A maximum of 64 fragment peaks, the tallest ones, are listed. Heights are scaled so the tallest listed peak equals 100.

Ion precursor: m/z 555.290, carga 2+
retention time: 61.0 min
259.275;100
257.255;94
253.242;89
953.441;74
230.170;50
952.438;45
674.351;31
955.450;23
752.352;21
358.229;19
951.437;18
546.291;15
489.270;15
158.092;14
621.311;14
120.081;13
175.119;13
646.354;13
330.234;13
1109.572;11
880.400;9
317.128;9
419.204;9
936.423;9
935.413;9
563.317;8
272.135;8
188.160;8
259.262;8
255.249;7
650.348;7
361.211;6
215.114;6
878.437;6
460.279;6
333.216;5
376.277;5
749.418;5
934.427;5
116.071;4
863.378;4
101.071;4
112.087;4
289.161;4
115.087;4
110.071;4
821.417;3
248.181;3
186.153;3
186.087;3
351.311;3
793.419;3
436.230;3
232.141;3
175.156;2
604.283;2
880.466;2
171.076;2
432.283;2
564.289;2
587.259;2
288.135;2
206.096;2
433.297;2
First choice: [+229.1629]-QMGQFGGR
Estimated probability: 99%
Modified residues: a TMT 6/10/11-plex tag on the N-terminus
Chemical formula: C44[13C]4H77N14[15N]O13S
Calculated monoisotopic mass: 1108.5651 Da
Cleavages seen: 7 of 7
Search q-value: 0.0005
Residues whose order the peaks leave open: none
Ions assigned:
mz,ion
101.071,imm. Q
112.087,imm. R-NH3
120.081,imm. F
158.092,y1-NH3
175.119,y1
215.114,y2-NH3
230.170,whole tag
232.141,y2
272.135,y3-NH3
289.161,y3
317.128,internal-MGQ
330.234,a1
358.229,b1
419.204,y4-NH3
436.230,y4
489.270,b2
546.291,b3
564.289,y5
604.283,y6-NH3
621.311,y6
646.354,a4
674.351,b4
752.352,y7
793.419,a5
821.417,b5
878.437,b6
1109.572,precursor

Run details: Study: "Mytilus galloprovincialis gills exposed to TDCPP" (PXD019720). The sample comes from Mytilus galloprovincialis. The sample: run type: fraction series; material: gills; mixed conditions: control, solvent control (acetone) and TDCPP 10 µg/L at 7 and 28 days; extract: high pH reversed-phase peptide fraction; fraction: fraction 6. The sample was digested using trypsin. Note that the instrument was LTQ Orbitrap Elite.